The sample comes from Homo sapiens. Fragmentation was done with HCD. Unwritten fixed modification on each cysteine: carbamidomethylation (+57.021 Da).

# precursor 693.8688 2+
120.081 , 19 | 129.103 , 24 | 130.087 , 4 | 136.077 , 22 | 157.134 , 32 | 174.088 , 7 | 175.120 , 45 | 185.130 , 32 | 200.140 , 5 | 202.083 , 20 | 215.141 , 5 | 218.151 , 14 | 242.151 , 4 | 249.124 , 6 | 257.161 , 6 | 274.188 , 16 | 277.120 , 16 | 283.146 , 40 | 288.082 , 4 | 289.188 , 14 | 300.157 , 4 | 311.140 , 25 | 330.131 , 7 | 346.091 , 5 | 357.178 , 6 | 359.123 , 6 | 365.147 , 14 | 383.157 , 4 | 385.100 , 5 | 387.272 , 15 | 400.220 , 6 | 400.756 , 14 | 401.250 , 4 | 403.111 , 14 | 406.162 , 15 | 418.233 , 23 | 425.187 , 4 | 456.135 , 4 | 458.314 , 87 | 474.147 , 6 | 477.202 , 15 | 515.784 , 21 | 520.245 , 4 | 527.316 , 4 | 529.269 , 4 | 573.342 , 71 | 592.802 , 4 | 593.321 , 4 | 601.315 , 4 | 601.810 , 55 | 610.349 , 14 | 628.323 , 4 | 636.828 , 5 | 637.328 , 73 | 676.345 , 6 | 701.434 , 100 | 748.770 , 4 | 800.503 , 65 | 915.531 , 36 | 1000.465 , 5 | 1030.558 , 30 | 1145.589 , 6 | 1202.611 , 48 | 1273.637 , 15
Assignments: 175.120 -> y1 +R | 274.188 -> y2 +V | 387.272 -> y3 +I | 458.314 -> y4 +A | 573.342 -> y5 +D | 701.434 -> y6 +K | 800.503 -> y7 +V | 400.756 -> y7^2 | 915.531 -> y8 +D | 1030.558 -> y9 +D | 515.784 -> y9^2 | 1145.589 -> y10 +N[+0.9840] | 1202.611 -> y11 +G | 601.810 -> y11^2 | 1273.637 -> y12 +A | 637.328 -> y12^2 | 185.130 -> b2 +IA | 242.151 -> b3 +G | 357.178 -> b4 +N[+0.9840] | 1000.465 -> b10 | 257.161 -> y2-NH3 | 592.802 -> y11-H2O^2 | 628.323 -> y12-H2O^2 | 157.134 -> a2 | 288.082 -> int. GN[+0.9840]D | 300.157 -> int. DAI | 330.131 -> int. DDV | 346.091 -> int. N[+0.9840]DD | 359.123 -> int. AGN[+0.9840]D | 403.111 -> int. GN[+0.9840]DD
Best match: IAGN[+0.9840]DDVKDAIVR [0.99]
Modified residues: deamidation on N4
Molecular formula: C58H99N17O22
Precursor mass error: +5.8 ppm
Intensity explained: 69%
Source protein: Armadillo repeat-containing protein 6 (ARMC6, Q6NXE6)
Organism: Homo sapiens
Stretches of unproven order: none